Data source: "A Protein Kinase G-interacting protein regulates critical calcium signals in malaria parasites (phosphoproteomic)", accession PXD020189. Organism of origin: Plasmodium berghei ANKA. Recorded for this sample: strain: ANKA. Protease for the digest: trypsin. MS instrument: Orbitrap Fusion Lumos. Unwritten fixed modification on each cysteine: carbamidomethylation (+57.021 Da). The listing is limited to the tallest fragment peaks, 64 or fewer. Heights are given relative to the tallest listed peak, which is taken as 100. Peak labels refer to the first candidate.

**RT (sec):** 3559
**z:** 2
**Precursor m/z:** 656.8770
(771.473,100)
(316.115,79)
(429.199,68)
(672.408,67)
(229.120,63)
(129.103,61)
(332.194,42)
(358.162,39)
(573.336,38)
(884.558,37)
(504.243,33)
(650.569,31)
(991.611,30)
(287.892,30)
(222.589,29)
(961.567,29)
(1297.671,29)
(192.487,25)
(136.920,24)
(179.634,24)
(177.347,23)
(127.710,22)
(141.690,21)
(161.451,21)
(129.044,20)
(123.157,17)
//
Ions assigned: 771.473 y7; 316.115 int DEA; 429.199 b4; 672.408 y6; 229.120 b2; 129.103 y1-H2O; 332.194 y3; 358.162 b3; 573.336 y5; 884.558 y8
Call: IDEALVVLQNAK
Conf.: 0.99
Modified residues: none | Error: -0.3 ppm | Bonds covered: 7 of 11 | From protein: Polyadenylate-binding protein (PBANKA_1439200, A0A509ASB6) | Residues: 823-834 | Species: Plasmodium berghei | Measured neutral mass: 1311.739 Da | Order not fixed by the main ion series: I1-D2, L8-Q9, N10-K12